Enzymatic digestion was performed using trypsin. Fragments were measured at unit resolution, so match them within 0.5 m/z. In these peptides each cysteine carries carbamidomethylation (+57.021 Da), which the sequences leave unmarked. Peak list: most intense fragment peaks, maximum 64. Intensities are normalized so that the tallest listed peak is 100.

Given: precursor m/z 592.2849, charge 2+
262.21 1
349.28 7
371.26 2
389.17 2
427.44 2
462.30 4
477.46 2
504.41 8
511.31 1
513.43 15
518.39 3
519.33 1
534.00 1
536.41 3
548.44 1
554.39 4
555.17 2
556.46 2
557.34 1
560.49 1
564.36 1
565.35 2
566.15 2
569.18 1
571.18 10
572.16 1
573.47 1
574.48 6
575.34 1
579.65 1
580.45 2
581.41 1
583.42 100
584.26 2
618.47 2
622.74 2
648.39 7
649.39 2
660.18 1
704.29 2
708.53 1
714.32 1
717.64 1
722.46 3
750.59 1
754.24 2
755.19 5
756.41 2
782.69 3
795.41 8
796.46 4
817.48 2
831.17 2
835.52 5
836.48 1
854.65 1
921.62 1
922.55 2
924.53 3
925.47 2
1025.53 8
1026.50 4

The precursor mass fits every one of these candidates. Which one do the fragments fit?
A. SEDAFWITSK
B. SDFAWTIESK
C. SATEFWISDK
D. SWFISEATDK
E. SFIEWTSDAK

Option C: SATEFWISDK.

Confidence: confident, 99%
Assigned peaks:
* 583.42 = precursor-H2O^2+
* 513.43 = y8^2+
* 795.41 = y6
* 1025.53 = y8
* 504.41 = y8-H2O^2+
* 349.28 = y3
* 648.39 = y5
* 835.52 = b7
* 462.30 = y4
* 1026.50 = y8 M+1
* 796.46 = y6 M+1
* 722.46 = b6
* 924.53 = y7
* 536.41 = b5
* 518.39 = b5-H2O
* 371.26 = b4-H2O
* 649.39 = y5 M+1
* 925.47 = y7 M+1
* 836.48 = b7 M+1